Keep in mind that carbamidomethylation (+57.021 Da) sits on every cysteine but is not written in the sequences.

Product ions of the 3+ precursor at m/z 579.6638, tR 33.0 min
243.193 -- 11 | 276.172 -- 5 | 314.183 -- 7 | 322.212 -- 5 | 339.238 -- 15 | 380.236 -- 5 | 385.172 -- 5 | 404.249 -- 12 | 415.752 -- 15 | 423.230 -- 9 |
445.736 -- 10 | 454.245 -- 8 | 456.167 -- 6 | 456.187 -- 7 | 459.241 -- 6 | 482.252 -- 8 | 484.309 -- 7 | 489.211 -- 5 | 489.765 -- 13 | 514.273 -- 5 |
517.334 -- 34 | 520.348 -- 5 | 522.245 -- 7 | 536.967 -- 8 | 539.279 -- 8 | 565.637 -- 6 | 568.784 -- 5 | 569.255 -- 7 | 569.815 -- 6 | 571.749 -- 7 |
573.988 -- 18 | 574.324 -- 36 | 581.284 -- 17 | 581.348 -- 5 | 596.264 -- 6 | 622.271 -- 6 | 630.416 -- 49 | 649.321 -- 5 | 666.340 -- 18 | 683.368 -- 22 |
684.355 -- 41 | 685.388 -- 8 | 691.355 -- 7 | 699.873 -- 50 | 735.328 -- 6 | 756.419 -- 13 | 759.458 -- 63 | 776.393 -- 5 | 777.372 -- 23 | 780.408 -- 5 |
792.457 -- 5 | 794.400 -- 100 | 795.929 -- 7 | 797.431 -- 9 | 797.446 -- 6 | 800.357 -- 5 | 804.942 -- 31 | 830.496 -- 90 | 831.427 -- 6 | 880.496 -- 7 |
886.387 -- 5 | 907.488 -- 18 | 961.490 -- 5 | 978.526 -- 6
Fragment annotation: y3 +KEK (404.249); y4 +L (517.334); y5 +I (630.416); y6 +E (759.458); y6^2 (380.236); y7 +A (830.496); y7^2 (415.752); y12^2 (699.873); y13^2 +L (756.419); y14^2 +P (804.942); y14^3 (536.967); b3 +KPL (339.238); b6 +PDD (666.340); b7 +Q (794.400); b8 +L (907.488); b8^2 (454.245); b9 +A (978.526); b9^2 (489.765); b14^2 (795.929); y12-NH3^2 (691.355); b3-NH3 (322.212); b6-NH3 (649.321); b7-H2O (776.393); b7-NH3 (777.372); b8-NH3^2 (445.736); b9-NH3 (961.490); p-NH3^3 (573.988); internal EILK (484.309); internal PDDQL (569.255); p-NH3^3+i (574.324)
Proposed peptide: KPLPDDQLAEILKEK
Conf.: high
Modifications: none
Chemical formula: C78H133N19O25
Error: -1.4 ppm
Backbone bonds with an ion: 11 of 14
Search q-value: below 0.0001
Neutral mass: 1735.970 Da
Stretches of unproven order: P4-D6, K13-E14

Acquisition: Sample: Flavobacterium sp. F52. Sample conditions: strain: DSM2064 (UW101); material: whole cells; medium: minimal A medium with glucose. Digest: trypsin. Tandem mass spectra were obtained on Orbitrap Fusion.